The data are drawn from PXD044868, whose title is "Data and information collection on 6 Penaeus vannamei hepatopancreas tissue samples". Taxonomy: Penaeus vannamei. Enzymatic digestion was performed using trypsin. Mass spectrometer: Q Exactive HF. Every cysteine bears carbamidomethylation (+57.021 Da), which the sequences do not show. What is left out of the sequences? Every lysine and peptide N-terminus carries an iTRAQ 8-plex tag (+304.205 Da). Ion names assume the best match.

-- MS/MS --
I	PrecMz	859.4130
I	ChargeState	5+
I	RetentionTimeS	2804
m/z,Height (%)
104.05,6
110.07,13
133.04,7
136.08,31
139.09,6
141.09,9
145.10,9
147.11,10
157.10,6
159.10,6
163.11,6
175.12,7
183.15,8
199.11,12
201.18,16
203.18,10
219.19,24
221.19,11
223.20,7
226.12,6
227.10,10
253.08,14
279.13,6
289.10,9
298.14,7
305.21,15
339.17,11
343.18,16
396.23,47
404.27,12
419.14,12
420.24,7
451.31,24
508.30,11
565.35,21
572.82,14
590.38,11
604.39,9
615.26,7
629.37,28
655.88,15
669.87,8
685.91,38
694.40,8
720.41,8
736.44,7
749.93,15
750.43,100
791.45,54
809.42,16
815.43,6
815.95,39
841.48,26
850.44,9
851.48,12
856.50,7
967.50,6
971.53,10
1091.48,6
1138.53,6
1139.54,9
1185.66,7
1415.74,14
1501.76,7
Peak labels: 451.31 y1 +K, 565.35 y3 +GG, 694.40 y4 +E, 791.45 y5 +P, 396.23 y5++, 404.27 b1 +V, 590.38 b3 +SV, 289.10 int(CAG), 104.05 imm(M), 133.04 imm(C(cam)), 136.08 imm(Y), 305.21 whole tag
Proposed peptides:
- VSVPIVSDDECRDAYGQN[Deamidated]DIEDSMICAGVPEGGK picked at isotope +1 [45%]
- VSVPIVSDDECRDAYGQ[Deamidated]NDIEDSMICAGVPEGGK picked at isotope +1 [10%]
- something else [45%]
Neutral mass: 4292.029 Da (M+1 peak)